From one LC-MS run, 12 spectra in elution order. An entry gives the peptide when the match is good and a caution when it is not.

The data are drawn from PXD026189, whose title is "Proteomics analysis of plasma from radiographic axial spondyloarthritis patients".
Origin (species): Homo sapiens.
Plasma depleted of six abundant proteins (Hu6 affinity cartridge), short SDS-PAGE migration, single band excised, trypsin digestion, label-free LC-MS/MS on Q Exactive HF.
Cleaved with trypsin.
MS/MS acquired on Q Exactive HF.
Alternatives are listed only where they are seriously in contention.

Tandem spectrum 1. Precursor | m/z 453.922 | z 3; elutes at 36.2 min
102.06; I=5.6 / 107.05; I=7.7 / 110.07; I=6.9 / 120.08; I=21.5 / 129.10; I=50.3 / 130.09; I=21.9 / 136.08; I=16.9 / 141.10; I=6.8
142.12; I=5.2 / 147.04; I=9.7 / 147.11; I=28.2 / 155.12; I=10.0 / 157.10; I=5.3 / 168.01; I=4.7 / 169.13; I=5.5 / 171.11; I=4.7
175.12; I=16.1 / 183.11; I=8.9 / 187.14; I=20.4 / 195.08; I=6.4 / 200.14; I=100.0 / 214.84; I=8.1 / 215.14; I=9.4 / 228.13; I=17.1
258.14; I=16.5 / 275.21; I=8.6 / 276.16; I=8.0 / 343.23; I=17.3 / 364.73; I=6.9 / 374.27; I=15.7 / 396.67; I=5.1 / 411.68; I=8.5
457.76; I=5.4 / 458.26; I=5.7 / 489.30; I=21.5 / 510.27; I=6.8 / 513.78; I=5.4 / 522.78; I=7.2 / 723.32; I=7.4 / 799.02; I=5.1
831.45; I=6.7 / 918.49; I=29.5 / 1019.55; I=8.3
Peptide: NILTSN[+0.9840]NIDVKK - 0.60; or NILTSNN[+0.9840]IDVKK - 0.35
The doubt is over which residue is modified.
Annotation, taking the likeliest candidate:
- a2, 200.14
- y1-H2O, 129.10
- y8, 918.49
- y1, 147.11
- y1-NH3, 130.09
- y4, 489.30
- internal-LT-CO, 187.14
- b2, 228.13
- y3, 374.27
- internal-LT, 215.14
- y2, 275.21
- y9 2+, 510.27
- y7, 831.45

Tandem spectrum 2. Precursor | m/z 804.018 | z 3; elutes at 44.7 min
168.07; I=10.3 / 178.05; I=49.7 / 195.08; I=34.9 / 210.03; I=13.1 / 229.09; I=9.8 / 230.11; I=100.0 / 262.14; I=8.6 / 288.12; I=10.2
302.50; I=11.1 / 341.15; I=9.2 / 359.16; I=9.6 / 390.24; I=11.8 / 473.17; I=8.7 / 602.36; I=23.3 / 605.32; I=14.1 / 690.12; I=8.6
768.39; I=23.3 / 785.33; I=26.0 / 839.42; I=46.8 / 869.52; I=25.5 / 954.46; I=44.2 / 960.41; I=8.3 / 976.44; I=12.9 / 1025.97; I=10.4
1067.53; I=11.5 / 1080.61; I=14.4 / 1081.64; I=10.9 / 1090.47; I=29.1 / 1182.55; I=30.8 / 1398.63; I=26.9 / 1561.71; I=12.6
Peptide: TQFNNNEYSQ[+0.9840]DLDAYNTKDK selected as M+1 - 0.50; or TQFNN[+0.9840]NEYSQ[+0.9840]DLDAYNTKDK - 0.15; or TQFNNN[+0.9840]EYSQ[+0.9840]DLDAYNTKDK - 0.10; or TQFNN[+0.9840]NEYSQDLDAYNTKDK selected as M+1 - 0.05; or other - 0.20
Annotation, taking the likeliest candidate:
- b2, 230.11
- y7, 839.42
- y8, 954.46
- y10, 1182.55
- y18 2+, 1090.47
- y12, 1398.63
- y6, 768.39
- y5, 605.32
- y13, 1561.71
- y3, 390.24
- y9, 1067.53
- internal-NN, 229.09
- y2, 262.14

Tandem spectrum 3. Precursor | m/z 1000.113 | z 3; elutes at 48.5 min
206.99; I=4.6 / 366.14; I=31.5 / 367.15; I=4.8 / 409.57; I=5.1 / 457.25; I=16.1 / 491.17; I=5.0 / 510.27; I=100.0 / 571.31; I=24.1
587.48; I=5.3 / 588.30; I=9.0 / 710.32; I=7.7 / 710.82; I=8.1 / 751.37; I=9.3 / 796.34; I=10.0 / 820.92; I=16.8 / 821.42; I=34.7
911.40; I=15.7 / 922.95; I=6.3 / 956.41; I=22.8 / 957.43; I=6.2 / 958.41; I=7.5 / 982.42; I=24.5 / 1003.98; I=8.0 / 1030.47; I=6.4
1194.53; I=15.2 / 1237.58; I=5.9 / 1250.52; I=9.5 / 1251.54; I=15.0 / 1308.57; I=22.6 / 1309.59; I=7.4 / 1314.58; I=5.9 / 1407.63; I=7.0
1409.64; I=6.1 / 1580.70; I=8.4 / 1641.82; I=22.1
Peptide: AGLEKN[+0.9840]YC[+57.0215]RNPDGDVGGPWC[+57.0215]YTTNPR - 0.45; or AGLEKNYC[+57.0215]RN[+0.9840]PDGDVGGPWC[+57.0215]YTTNPR - 0.40; or other - 0.15
The doubt is over which residue is modified.
Annotation, taking the likeliest candidate:
- y11, 1308.57
- y7, 911.40
- y9, 1194.53
- y10, 1251.54
- b14 2+, 796.34
- y21 2+, 1250.52
- y6, 751.37
- y5, 588.30
- b12 2+ isotope, 710.82
- b12 2+, 710.32
- y12, 1407.63
- y24 3+, 957.43
- y22 2+, 1314.58

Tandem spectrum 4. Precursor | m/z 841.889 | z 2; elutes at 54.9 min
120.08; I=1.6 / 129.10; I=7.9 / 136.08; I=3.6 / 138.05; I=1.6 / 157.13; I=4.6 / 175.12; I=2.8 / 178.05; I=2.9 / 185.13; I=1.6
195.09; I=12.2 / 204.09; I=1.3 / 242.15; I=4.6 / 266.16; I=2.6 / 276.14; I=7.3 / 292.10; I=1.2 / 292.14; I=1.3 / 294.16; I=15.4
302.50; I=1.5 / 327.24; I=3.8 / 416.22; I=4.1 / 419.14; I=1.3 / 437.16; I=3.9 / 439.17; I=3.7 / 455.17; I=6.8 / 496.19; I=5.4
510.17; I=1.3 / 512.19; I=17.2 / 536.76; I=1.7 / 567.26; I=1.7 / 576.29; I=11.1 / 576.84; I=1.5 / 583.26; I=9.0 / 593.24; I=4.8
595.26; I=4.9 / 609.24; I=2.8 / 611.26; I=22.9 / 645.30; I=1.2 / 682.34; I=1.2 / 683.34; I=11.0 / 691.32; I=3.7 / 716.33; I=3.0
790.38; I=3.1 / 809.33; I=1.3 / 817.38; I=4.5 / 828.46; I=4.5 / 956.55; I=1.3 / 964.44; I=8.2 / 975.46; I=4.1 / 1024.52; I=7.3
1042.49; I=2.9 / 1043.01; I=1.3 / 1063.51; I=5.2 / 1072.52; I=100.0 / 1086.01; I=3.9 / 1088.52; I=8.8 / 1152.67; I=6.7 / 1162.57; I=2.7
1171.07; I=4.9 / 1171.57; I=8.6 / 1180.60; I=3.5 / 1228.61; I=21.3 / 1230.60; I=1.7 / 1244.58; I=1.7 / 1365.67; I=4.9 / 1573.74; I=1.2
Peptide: DW[+15.9949]HGVPGQVDAAMAGR - 0.75; or other - 0.25
Annotation:
- y11, 1072.52
- b5, 611.26
- y13, 1228.61
- b4, 512.19
- internal-HGV, 294.16
- internal-HG, 195.09
- y6, 576.29
- y14 2+, 683.34
- a5, 583.26
- b3, 455.17
- y14, 1365.67
- b5-H2O, 593.24
- y10, 975.46
- b3-H2O, 437.16
- y7, 691.32
- y8, 790.38
- y1, 175.12
- y11 2+, 536.76

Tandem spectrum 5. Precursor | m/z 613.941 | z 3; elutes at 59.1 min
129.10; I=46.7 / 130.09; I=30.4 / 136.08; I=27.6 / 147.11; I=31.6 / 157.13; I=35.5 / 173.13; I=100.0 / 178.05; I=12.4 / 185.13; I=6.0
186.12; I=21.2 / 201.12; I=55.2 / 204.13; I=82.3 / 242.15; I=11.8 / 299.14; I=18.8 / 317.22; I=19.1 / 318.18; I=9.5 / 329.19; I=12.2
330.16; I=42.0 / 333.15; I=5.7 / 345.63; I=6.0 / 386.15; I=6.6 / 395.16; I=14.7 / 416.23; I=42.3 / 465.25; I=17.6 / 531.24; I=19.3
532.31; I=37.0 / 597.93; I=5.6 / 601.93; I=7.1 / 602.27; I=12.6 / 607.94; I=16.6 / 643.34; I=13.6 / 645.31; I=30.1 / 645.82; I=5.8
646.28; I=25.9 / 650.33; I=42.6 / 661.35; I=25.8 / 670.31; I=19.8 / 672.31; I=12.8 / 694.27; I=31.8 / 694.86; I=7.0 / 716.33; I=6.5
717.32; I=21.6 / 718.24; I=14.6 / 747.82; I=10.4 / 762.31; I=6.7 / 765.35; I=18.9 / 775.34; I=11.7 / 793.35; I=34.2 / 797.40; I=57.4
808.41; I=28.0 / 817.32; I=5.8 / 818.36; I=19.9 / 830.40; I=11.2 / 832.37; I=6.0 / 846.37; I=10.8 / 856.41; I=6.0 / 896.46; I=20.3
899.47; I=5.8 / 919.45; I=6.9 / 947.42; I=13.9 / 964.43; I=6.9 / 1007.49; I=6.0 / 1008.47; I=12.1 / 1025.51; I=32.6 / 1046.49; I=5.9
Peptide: DSGRDYVSQFEGSALGK and an aluminium ion in place of three protons (+23.958 Da), position not fixed by the fragments - 0.40; or other - 0.60
Annotation:
- y2, 204.13
- y1-H2O, 129.10
- y6, 532.31
- b7, 793.35
- b6, 694.27
- y1, 147.11
- y1-NH3, 130.09
- immonium Y, 136.08
- y2-H2O, 186.12
- y3, 317.22
- a7, 765.35
- parent-H2O 3+, 607.94
- internal-ALG, 242.15
- b7-H2O, 775.34
- b14 2+, 762.31
- y8, 832.37

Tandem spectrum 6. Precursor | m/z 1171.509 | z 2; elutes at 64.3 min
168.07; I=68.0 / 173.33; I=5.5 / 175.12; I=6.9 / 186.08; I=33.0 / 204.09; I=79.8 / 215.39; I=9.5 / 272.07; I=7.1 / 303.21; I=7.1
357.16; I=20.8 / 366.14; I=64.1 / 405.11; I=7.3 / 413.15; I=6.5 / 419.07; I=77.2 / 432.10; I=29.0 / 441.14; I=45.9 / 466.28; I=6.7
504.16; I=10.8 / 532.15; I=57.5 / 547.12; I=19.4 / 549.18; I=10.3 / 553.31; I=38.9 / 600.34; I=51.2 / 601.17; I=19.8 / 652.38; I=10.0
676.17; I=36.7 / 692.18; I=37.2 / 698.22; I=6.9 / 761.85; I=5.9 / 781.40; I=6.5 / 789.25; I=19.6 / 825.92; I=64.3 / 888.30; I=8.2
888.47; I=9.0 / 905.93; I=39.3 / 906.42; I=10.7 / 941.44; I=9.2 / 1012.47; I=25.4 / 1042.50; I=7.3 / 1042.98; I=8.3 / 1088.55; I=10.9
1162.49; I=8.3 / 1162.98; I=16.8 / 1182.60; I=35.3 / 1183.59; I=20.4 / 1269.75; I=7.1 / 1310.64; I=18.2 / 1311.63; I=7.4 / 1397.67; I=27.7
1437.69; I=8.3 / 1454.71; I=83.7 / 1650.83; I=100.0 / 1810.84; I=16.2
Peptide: C[+39.9949]DC[+57.0215]IC[+57.0215]PVGSQGLAC[+57.0215]EVSYRK - 0.75; or other - 0.25
Annotation:
- y15, 1650.83
- y13, 1454.71
- b3, 419.07
- y15 2+, 825.92
- b4, 532.15
- y16 2+, 905.93
- y4, 553.31
- b5, 692.18
- y10, 1182.60
- y12, 1397.67
- y8, 1012.47
- internal-C[+57.0215]PV, 357.16
- b6, 789.25
- y11, 1310.64
- parent-NH3 2+, 1162.98
- y16, 1810.84
- a4, 504.16
- internal-DC[+57.0215]IC[+57.0215], 549.18
- y5, 652.38
- y7, 941.44
- y13-NH3, 1437.69
- parent-H2O 2+, 1162.49
- b7, 888.30
- y18 2+, 1042.50
- y2, 303.21
- y3, 466.28

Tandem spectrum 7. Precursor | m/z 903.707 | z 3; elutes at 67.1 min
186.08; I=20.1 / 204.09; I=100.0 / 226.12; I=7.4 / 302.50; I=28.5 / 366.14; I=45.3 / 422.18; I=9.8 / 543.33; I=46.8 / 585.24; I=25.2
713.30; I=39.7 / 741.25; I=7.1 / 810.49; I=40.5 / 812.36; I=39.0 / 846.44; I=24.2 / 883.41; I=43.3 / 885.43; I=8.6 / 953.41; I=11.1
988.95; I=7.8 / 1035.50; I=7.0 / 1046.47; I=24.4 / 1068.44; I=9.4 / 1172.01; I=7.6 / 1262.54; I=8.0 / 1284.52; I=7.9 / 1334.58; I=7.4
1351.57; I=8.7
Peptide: GNDDHW[+15.9949]IVDTDYDTYAVQYSC[+57.0215]R - 0.70; or other - 0.30
Annotation:
- y7, 883.41
- y5, 713.30
- y6, 812.36
- y4, 585.24
- y8, 1046.47
- b8, 953.41
- y3, 422.18
- b9, 1068.44
- y10, 1262.54
- b11, 1284.52
- b6, 741.25

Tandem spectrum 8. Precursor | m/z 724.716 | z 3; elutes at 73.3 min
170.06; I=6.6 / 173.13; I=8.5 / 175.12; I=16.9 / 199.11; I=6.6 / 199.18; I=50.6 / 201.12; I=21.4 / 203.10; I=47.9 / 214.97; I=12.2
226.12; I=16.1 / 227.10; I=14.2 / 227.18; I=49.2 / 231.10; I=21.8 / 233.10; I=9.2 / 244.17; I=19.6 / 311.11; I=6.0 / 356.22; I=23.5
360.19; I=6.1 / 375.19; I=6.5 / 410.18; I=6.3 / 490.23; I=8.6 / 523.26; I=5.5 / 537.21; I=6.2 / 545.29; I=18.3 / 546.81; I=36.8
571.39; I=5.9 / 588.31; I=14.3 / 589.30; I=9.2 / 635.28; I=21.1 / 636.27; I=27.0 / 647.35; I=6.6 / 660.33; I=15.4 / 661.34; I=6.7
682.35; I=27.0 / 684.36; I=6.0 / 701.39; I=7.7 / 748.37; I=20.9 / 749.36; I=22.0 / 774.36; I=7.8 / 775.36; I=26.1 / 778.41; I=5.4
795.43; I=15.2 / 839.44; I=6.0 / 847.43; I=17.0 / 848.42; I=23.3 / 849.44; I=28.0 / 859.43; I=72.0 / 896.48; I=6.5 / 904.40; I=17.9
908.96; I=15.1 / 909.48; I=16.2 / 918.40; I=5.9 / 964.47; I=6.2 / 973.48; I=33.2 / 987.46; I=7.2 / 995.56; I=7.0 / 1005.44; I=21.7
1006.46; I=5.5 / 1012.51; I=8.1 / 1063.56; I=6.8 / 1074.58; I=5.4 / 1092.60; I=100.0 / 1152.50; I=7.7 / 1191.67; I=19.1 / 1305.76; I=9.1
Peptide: LLEVPEGRTNFDN[+0.9840]DIALVR - 0.70; or LLEVPEGRTN[+0.9840]FDNDIALVR - 0.15; or other - 0.15
The doubt is over which residue is modified.
Annotation, taking the likeliest candidate:
- y15 2+, 859.43
- a2, 199.18
- b2, 227.18
- y17 2+, 973.48
- b3, 356.22
- y1, 175.12
- y16 2+, 908.96
- y10 2+, 589.30
- b9, 995.56
- y9, 1063.56
- y17-H2O 2+, 964.47
- y5, 571.39

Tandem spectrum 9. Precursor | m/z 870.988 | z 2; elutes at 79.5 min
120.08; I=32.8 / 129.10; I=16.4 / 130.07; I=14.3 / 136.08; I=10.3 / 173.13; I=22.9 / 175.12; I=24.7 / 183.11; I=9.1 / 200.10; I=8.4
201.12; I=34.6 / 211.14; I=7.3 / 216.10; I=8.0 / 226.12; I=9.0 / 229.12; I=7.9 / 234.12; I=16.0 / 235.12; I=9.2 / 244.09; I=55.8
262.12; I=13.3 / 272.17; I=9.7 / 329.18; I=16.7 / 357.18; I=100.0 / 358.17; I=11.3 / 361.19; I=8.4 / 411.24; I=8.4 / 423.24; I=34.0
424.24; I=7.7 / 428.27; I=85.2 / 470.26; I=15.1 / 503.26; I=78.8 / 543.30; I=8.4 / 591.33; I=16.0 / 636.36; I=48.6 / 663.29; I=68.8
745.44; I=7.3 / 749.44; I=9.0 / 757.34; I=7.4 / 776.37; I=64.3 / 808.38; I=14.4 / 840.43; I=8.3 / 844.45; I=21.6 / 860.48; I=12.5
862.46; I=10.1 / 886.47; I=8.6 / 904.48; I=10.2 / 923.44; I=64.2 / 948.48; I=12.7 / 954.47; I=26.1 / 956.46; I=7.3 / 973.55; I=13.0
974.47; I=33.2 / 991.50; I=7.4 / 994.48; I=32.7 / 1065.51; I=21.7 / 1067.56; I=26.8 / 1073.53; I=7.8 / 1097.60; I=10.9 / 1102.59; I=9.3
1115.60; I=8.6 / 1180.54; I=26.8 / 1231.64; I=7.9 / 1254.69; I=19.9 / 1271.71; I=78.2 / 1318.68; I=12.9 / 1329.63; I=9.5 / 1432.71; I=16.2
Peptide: NELIPLIYLEN[+0.9840]PRR - 0.98
Mods: deamidation on N11; Matched intensity: 35%; Bond coverage: 7 of 13; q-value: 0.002; Residues the ladder does not order: N1-E2, P5-I7, Y8-E10, P12-R13
Annotation:
- b3, 357.18
- y3, 428.27
- y10, 1271.71
- b2, 244.09
- y10 2+, 636.36
- y1, 175.12
- y10-NH3, 1254.69
- a3, 329.18
- b4, 470.26
- y7, 948.48
- immonium Y, 136.08
- parent-NH3 2+, 862.46
- y12 2+, 749.44
- y3-NH3, 411.24
- y4, 543.30
- a2, 216.10

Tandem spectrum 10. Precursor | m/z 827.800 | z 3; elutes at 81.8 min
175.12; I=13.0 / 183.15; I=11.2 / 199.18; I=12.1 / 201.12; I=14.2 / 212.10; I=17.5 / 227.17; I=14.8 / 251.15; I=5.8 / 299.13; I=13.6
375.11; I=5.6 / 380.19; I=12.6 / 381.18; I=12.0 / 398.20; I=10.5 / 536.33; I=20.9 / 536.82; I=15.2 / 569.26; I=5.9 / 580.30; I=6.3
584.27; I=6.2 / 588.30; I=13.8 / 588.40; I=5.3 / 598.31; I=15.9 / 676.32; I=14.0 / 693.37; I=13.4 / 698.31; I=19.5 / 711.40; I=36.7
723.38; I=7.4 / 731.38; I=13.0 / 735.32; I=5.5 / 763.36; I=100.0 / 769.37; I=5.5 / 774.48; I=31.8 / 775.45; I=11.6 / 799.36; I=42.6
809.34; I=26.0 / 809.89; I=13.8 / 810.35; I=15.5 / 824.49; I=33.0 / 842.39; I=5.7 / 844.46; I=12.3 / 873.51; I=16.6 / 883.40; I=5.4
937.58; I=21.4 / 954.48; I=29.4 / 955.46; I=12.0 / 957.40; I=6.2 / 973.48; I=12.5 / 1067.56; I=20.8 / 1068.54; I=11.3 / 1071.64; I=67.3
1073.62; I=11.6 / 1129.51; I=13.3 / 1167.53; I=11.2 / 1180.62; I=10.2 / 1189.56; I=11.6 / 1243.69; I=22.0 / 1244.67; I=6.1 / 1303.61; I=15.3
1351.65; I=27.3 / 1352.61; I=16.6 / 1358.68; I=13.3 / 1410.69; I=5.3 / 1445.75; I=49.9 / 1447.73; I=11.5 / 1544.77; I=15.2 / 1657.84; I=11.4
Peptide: PNSVSLIILVSDGDPTVGELKLSK - 0.99
Mods: none; Matched intensity: 35%; Bond coverage: 12 of 23; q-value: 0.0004; Residues the ladder does not order: P1-N2, S5-L6, S11-D12, G13-D14, P15-V17, G18-E19, L20-K24
Annotation:
- y10, 1071.64
- y14, 1445.75
- b7, 711.40
- b8, 824.49
- y7, 774.48
- y12, 1243.69
- b9, 937.58
- y10 2+, 536.33
- b2, 212.10
- b6, 598.31
- b3, 299.13
- b4-H2O, 380.19
- b4-NH3, 381.18
- b4, 398.20
- y14 2+, 723.38
- b6-H2O, 580.30
- y5, 588.40

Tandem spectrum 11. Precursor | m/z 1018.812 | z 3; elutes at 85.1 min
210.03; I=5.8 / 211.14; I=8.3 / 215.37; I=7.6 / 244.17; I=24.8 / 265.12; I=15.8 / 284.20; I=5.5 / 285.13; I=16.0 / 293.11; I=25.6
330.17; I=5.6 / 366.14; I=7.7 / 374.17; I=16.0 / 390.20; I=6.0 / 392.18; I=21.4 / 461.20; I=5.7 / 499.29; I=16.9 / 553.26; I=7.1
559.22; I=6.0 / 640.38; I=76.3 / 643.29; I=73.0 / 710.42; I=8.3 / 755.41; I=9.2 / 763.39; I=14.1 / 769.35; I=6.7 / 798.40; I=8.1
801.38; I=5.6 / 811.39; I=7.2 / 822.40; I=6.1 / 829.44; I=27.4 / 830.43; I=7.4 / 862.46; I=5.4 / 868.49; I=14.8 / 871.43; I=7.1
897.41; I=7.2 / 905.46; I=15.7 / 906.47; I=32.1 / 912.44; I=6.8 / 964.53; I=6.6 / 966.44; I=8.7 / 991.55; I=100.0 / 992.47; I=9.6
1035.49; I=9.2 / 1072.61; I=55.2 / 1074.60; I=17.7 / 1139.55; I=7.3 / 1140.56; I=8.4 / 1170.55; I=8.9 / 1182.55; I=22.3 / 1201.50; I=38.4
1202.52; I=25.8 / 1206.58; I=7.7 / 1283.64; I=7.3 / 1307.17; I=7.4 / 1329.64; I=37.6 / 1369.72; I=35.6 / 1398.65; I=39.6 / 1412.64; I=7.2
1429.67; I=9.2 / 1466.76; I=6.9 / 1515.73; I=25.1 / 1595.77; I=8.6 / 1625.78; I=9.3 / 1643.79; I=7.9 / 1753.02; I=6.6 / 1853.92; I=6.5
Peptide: M[+15.9949]D[-18.0106]WLVPATC[+57.0215]EPIQSVFFFSGDKYYR - 0.20; or MD[-18.0106]W[+15.9949]LVPATC[+57.0215]EPIQSVFFFSGDKYYR - 0.15; or other - 0.65
The doubt is over which residue is modified.
Annotation, taking the likeliest candidate:
- b5, 643.29
- b10, 1201.50
- y10, 1329.64
- y12, 1515.73
- y9, 1182.55
- y13-H2O, 1625.78
- y8, 1035.49
- y13, 1643.79
- y20 2+, 1206.58
- b7, 811.39
- b8, 912.44
- y15, 1853.92
- y13 2+, 822.40
- internal-PATC[+57.0215]E, 559.22
- y6, 801.38

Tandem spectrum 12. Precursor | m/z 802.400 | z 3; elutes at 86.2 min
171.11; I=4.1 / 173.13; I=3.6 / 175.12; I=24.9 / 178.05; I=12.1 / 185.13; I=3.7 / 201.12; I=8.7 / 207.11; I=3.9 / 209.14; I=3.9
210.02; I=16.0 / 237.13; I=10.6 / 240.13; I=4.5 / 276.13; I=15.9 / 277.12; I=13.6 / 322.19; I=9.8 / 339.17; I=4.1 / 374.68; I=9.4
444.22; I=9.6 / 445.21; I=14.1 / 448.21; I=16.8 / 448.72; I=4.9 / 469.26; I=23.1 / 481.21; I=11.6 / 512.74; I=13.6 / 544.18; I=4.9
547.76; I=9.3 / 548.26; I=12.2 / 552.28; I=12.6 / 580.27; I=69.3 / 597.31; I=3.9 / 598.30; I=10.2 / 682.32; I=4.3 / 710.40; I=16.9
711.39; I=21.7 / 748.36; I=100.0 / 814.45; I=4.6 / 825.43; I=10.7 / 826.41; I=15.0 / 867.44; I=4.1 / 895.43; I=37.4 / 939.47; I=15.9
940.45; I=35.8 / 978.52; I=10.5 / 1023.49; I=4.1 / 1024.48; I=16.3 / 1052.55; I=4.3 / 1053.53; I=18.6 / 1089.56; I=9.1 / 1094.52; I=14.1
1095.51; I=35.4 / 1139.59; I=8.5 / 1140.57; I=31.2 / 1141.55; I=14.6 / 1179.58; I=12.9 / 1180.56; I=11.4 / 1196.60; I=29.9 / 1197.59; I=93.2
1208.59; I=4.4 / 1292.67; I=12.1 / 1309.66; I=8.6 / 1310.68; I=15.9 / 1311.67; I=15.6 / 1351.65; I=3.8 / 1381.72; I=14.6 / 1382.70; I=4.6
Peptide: HVEDVPAFQ[+0.9840]ALGSLNDLQ[+0.9840]FFR - 0.55; or HVEDVPAFQ[+0.9840]ALGSLN[+0.9840]DLQFFR - 0.40
The doubt is over which residue is modified.
Annotation, taking the likeliest candidate:
- b7, 748.36
- y10, 1197.59
- b5, 580.27
- b8, 895.43
- y7, 940.45
- b10, 1095.51
- y9, 1140.57
- y1, 175.12
- y3, 469.26
- y5, 711.39
- y8, 1053.53
- b8 2+, 448.21
- b9, 1024.48
- y11, 1310.68
- y6, 826.41
- y12, 1381.72
- internal-PAFQ[+0.9840], 445.21
- b9 2+, 512.74
- internal-FQ[+0.9840], 277.12
- y10-H2O, 1179.58
- a5, 552.28
- b10 2+, 548.26
- y11-H2O, 1292.67
- b4, 481.21
- y10-NH3, 1180.56
- b2, 237.13
- y4, 598.30
- y2, 322.19
- b7 2+, 374.68
- internal-SL, 201.12
- b11, 1208.59
- internal-LG, 171.11
- a8, 867.44
- b6 2+, 339.17
- a2, 209.14
- internal-AL, 185.13
- internal-SL-CO, 173.13